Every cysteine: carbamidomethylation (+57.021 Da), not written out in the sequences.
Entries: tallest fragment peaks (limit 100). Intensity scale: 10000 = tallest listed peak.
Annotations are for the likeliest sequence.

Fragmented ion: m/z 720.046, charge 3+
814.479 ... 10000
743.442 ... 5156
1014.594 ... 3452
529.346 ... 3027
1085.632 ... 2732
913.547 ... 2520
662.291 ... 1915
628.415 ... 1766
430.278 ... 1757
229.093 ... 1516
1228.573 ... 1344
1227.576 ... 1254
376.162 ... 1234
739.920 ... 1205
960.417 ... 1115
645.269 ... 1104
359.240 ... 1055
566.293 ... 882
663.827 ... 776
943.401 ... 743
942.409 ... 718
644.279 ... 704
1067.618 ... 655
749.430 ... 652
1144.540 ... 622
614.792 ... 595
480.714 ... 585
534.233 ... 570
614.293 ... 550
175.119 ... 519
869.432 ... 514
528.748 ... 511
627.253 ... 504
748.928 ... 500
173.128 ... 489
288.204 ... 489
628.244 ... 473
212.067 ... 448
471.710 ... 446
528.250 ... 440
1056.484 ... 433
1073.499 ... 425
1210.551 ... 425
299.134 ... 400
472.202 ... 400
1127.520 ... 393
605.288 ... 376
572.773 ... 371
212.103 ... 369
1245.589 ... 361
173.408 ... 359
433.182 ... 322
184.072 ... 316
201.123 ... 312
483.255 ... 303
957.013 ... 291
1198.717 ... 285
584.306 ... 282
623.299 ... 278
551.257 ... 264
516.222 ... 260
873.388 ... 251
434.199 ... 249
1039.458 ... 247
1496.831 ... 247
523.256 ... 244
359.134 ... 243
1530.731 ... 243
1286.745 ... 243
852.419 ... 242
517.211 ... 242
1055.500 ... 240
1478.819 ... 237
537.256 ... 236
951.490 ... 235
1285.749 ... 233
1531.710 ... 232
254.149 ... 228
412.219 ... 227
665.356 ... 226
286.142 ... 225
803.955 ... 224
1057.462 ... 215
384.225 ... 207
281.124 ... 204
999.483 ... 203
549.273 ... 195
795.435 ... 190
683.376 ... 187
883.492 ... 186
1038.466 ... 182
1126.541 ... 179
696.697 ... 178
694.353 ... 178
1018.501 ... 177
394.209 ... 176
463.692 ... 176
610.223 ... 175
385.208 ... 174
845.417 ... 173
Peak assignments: int(SL-CO) (173.13); y1 (175.12); int(SL) (201.12); b2-NH3 (212.07); int(PN) (212.10); b2 (229.09); int(PNS-H2O) (281.12); int(VAD) (286.14); y2 (288.20); int(PNS) (299.13); b3-NH3 (359.13); y3 (359.24); b3 (376.16); int(VADV) (385.21); int(PNSL) (412.22); y4 (430.28); b4 (433.18); int(PNSLA) (483.26); b5-H2O (516.22); y5 (529.35); b5 (534.23); int(PNSLAT) (584.31); y6 (628.42); b6-H2O (644.28); b6-NH3 (645.27); b6 (662.29); y15-H2O++ (739.92); y7 (743.44); y15++ (748.93); y15++ isotope (749.43); y16-H2O++ (803.96); y8 (814.48); b8 (873.39); y9 (913.55); b9-H2O (942.41); y19-NH3++ (957.01); b9 (960.42); y10 (1014.59); b10-H2O (1055.50); b10-NH3 (1056.48); y11-H2O (1067.62); b10 (1073.50); y11 (1085.63); b11-NH3 (1127.52); b11 (1144.54); y12 (1198.72); b12-H2O (1227.58); b12-H2O isotope (1228.57); b12 (1245.59); y13 (1285.75); y13 isotope (1286.75); b15 (1530.73)
Hits:
  NNFGTQPNSLATVADVVAALR (very high)
Formula: C93H152N28O31
Intensity explained: 78%
Cleavages seen: 18 of 20
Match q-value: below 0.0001
Source protein: cysteine-S-conjugate beta-lyase (patB, A0A0D8FX10)
Measured neutral mass: 2157.116 Da
Order not fixed by the main ion series: P7-N8

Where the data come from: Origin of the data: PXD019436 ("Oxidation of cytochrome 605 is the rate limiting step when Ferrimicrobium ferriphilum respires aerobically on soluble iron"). The analysed material came from Ferrimicrobium acidiphilum DSM 19497. Conditions of this sample: strain: DSM 19497; material: cells. The proteins underwent trypsin digestion. Acquisition details: instrument Orbitrap Fusion, fragmentation HCD.